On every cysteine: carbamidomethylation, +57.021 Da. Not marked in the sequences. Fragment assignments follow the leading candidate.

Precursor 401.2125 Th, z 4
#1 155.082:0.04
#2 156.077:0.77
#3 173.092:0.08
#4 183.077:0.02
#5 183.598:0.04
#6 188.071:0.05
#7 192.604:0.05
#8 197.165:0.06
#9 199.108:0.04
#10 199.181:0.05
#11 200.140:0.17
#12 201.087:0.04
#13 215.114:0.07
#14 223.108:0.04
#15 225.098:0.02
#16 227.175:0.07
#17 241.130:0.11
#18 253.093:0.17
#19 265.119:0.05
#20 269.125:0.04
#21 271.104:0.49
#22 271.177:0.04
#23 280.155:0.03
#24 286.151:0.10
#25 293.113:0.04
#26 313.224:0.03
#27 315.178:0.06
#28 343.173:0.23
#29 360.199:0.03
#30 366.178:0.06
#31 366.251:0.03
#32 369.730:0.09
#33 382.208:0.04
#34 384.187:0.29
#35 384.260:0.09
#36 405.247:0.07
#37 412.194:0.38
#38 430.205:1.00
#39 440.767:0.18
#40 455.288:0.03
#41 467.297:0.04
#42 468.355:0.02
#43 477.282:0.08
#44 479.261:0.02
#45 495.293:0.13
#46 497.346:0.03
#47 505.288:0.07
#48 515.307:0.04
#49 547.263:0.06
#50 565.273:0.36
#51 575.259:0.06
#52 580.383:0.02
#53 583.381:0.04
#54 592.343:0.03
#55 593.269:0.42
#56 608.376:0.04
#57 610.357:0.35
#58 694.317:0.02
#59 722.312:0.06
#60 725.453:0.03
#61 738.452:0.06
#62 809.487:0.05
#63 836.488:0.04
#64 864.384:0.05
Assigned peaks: [(156.08, "y1"), (173.09, "internal EA-CO"), (183.08, "internal EA-H2O"), (199.18, "internal IL-CO"), (200.14, "internal AK"), (201.09, "internal EA"), (227.18, "internal IL"), (253.09, "y2-H2O"), (265.12, "internal YE-CO"), (269.13, "b2-NH3"), (271.10, "y2"), (271.18, "internal AAK"), (286.15, "b2"), (293.11, "internal YE"), (313.22, "internal AKI"), (315.18, "a3"), (343.17, "b3"), (366.18, "y3-H2O"), (369.73, "y6^2"), (384.19, "y3"), (384.26, "internal AAKI"), (405.25, "y7^2"), (412.19, "b4-H2O"), (430.21, "b4"), (440.77, "y8^2"), (455.29, "internal ILLD"), (468.36, "internal KILL"), (479.26, "y4-H2O"), (505.29, "y9^2"), (565.27, "a5"), (575.26, "b5-H2O"), (592.34, "y5-H2O"), (593.27, "b5"), (610.36, "y5"), (694.32, "a6"), (722.31, "b6"), (738.45, "y6"), (809.49, "y7"), (864.38, "b8")]
ID: REGSYEAAKILLDH (very likely); REGSYEAAKLLLDH (long shot)
I/L variants: identical fragment masses.
PTMs: none
Precursor error: -0.0 ppm
Intensity explained: 83%
Bonds covered: 11 of 13
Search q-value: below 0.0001

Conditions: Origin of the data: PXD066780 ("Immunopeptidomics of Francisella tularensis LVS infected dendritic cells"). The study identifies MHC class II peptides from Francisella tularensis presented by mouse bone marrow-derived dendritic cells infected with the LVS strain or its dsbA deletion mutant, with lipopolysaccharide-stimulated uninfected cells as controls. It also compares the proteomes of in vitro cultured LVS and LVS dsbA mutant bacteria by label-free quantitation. Measurement was carried out with no protease digestion. Acquisition instrument: Q Exactive.